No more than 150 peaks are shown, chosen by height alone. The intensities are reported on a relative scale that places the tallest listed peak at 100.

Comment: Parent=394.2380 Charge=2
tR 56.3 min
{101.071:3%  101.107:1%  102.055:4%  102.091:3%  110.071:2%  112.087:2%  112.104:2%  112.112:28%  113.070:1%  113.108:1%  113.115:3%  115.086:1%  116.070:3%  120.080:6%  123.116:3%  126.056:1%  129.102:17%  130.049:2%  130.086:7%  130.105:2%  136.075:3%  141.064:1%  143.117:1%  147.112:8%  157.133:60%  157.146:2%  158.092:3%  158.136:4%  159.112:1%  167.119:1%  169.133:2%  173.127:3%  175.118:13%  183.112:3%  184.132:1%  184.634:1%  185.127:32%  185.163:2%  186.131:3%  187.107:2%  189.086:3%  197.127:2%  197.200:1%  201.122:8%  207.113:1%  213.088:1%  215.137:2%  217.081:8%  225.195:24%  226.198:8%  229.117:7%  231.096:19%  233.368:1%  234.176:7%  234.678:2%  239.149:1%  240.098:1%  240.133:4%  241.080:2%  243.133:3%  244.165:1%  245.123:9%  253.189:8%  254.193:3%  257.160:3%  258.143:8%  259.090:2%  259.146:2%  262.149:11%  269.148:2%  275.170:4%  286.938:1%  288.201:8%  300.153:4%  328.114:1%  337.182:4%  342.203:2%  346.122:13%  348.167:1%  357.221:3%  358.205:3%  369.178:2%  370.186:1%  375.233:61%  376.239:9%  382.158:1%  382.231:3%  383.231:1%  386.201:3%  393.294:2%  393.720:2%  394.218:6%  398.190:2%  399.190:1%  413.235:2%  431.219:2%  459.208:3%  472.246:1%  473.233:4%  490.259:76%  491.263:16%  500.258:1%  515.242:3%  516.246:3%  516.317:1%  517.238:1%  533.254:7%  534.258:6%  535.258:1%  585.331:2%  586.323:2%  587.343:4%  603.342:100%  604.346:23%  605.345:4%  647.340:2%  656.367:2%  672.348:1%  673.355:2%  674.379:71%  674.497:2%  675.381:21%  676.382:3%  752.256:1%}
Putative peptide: LAIDISR
Assignment confidence: high
Not ruled out: none found
Elemental formula: C34H62N10O11 | Theoretical neutral mass: 786.4600 Da | Precursor mass error: +1.9 ppm | Intensity explained: 63% | Bond coverage: 6 of 6 | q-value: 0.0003 | Protein match: Helix-turn-helix transcriptional regulator (GXM18_25975, A0ABX6JEK7) | Location: 49-55
Peak assignments: y(1) +R at 175.118 | y(2) +S at 262.149 | y(3) +I at 375.233 | y(4) +D at 490.259 | y(5) +I at 603.342 | y(6) +A at 674.379 | b(2) +LA at 185.127 | b(4) +ID at 413.235 | y(1)-NH3 at 158.092 | y(2)-NH3 at 245.123 | y(3)-H2O at 357.221 | y(3)-NH3 at 358.205 | y(4)-H2O at 472.246 | y(4)-NH3 at 473.233 | y(5)-H2O at 585.331 | y(6)-H2O at 656.367 | b(2)-H2O at 167.119 | a(2) at 157.133 | IS-CO internal at 173.127 | IS-H2O internal at 183.112 | IS internal at 201.122 | ID internal at 229.117 | AID internal at 300.153 | IDI internal at 342.203 | Imm-R-NH3 at 112.087 | a(2) 13C at 158.136 | b(2) 13C at 186.131 | y(3) 13C at 376.239 | y(4) 13C at 491.263 | y(5) 13C at 604.346 | y(5) 13C2 at 605.345 | y(6) 13C at 675.381 | y(6) 13C2 at 676.382

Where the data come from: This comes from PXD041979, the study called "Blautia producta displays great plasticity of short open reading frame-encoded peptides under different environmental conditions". The sample was prepared from Blautia producta ATCC 27340 = DSM 2950. Enzyme used for proteolysis: trypsin. The method of fragmentation was HCD.